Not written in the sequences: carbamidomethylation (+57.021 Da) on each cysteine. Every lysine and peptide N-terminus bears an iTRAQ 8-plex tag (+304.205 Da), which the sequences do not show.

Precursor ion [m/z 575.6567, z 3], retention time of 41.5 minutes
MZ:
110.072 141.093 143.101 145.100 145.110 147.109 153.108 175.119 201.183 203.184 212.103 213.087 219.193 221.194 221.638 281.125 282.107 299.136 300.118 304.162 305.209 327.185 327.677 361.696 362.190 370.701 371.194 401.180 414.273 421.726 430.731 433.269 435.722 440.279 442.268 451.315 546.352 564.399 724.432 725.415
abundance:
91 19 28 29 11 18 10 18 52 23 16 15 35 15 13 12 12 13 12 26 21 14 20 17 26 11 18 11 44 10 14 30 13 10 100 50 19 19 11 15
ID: HPN[Deamidated]SFICLK 80%; alternatively HPNSFICLK isolated at M+1 10%
Either deamidation, or the instrument picked a heavier isotope.
Protein: Mimecan (OGN, P20774)
Residues: 282-290
Fragment matches, assuming the first: 110.072 [imm. H] | 213.087 [internal PN[Deamidated]] | 221.638 [b1++] | 282.107 [internal PN[Deamidated]S-H2O] | 300.118 [internal PN[Deamidated]S] | 305.209 [intact tag] | 327.677 [b3++] | 362.190 [b4-H2O++] | 371.194 [b4++] | 414.273 [a1+] | 435.722 [b5-H2O++] | 442.268 [b1+] | 451.315 [y1+] | 564.399 [y2+] | 724.432 [y3+]

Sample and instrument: Origin (species): Homo sapiens. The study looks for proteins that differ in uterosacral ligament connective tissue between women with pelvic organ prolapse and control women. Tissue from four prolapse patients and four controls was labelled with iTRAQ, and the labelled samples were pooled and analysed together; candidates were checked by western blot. Recorded for this sample: material: uterosacral ligament connective tissue. Enzyme: trypsin. Measured on Q Exactive.